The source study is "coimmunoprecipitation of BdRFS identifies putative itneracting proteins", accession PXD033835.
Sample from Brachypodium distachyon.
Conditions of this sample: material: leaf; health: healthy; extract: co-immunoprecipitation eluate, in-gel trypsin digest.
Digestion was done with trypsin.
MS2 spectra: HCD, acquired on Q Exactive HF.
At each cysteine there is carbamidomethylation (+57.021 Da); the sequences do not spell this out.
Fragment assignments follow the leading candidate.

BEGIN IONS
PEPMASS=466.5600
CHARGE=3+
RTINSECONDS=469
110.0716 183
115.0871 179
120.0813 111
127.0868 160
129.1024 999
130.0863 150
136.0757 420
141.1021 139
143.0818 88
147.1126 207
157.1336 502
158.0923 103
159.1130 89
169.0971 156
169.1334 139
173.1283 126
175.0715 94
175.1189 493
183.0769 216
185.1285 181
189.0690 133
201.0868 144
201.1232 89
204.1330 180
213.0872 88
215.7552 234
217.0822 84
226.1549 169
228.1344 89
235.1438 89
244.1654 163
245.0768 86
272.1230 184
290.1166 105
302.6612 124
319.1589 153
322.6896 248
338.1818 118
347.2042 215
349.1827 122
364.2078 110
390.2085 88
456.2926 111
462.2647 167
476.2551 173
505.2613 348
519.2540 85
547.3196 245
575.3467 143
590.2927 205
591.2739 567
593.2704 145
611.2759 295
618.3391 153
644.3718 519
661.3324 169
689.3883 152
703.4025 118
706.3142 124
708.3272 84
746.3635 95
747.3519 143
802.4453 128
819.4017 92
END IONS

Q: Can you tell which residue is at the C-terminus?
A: Arginine (R)

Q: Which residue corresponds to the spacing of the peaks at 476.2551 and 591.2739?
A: The residue matching the gap of 115.0188 is aspartate (D), residue mass 115.0269.

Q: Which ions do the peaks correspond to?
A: 175.12 is y1; 347.20 is y3; 476.26 is y4; 591.27 is y5; 611.28 is b6; 708.33 is b7; 158.09 is y1-17; 593.27 is b6-18; 175.07 is a2; 110.07 is Imm-H

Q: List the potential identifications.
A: SDAHLSPVDEATR - 99%
Apparently also in the isolation window: MGTPALTSR, charge 2, m/z 467.25; its peaks: 189.07 is b2; 290.12 is b3; 547.32 is y5; 644.37 is y6; 802.45 is y8